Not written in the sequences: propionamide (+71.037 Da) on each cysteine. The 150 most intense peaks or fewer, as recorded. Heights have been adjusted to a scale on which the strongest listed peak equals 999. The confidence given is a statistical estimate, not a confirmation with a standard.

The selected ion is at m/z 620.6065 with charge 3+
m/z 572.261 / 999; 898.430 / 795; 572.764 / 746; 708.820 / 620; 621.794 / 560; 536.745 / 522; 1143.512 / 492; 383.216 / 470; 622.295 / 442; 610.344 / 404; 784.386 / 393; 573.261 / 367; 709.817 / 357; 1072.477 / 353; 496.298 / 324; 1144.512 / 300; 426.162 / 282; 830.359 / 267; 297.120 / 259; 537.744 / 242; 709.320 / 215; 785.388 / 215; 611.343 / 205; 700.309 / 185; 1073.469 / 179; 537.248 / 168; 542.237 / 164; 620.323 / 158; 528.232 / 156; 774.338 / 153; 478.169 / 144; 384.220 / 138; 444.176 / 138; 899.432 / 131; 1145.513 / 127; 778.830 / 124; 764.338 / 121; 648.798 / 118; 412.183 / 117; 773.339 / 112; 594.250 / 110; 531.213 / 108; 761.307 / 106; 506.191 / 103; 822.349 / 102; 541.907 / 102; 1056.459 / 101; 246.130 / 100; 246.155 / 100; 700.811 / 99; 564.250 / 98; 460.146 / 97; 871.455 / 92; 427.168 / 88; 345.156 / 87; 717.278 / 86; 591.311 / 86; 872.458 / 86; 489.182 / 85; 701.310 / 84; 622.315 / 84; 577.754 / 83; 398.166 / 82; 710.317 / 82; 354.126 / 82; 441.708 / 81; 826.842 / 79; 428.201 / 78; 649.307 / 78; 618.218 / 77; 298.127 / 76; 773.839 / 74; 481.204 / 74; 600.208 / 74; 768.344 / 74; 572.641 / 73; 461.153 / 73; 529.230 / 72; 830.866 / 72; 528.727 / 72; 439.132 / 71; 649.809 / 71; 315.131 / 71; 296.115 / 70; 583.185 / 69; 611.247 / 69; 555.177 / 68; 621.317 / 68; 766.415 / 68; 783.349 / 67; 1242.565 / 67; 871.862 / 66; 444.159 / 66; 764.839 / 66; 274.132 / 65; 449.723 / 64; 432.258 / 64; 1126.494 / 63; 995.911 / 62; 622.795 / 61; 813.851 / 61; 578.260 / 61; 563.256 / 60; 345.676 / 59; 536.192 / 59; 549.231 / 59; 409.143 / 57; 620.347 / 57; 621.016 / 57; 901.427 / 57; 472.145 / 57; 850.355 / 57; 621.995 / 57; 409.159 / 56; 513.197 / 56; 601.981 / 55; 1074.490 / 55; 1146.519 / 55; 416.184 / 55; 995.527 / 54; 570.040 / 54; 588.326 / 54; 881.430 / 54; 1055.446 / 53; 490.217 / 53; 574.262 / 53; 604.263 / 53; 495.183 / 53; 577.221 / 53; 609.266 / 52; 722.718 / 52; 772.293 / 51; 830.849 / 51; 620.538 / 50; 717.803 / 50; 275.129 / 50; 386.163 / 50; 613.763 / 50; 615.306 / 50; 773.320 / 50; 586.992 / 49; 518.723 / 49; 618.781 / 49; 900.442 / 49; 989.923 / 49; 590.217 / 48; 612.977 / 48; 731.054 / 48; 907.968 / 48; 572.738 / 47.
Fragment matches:
246.155  y2
297.120  b3-H2O
315.131  b3
345.156  internal CVA
383.216  y3
384.220  y3 13C
426.162  b4-H2O
427.168  b4-H2O 13C
444.176  b4
449.723  y7²⁺
496.298  y4
528.232  y8-NH3²⁺
536.745  y8²⁺
537.248  y8²⁺ 13C
572.261  y9²⁺
572.764  y9²⁺ 13C
573.261  y9²⁺ 13C2
600.208  b5-H2O
610.344  y5
611.343  y5 13C
618.218  b5
700.309  y11-NH3²⁺
700.811  y11-NH3²⁺ 13C
701.310  y11-NH3²⁺ 13C2
708.820  y11²⁺
709.320  y11²⁺ 13C
709.817  y11²⁺ 13C2
710.317  y11²⁺ 13C3
717.278  b6
764.338  y12-H2O²⁺
764.839  y12-H2O²⁺ 13C
773.339  y12²⁺
773.839  y12²⁺ 13C
784.386  y6
785.388  y6 13C
830.359  y13²⁺
830.866  y13²⁺ 13C
898.430  y7
899.432  y7 13C
900.442  y7 13C2
1055.446  y8-NH3
1072.477  y8
1126.494  y9-NH3
1143.512  y9
1144.512  y9 13C
1145.513  y9 13C2
1146.519  y9 13C3
1242.565  y10
Best hit: EANECVACNCNLHAR
Estimated confidence: 0.99
Precursor error: +5.6 ppm
Backbone bonds with an ion: 12 of 14
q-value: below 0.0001
Protein match: Netrin-1 (NTN1, O95631)
Protein's organism: Homo sapiens
Measured neutral mass: 1858.798 Da

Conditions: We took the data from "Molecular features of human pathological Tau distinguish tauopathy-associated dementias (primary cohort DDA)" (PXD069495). The sample comes from Homo sapiens. Recorded for this sample: material: cerebral cortex; clinical group: Alzheimer disease; extract: sarkosyl-insoluble fraction. Proteins were proteolysed with trypsin. The experiment used timsTOF Pro as its mass spectrometer.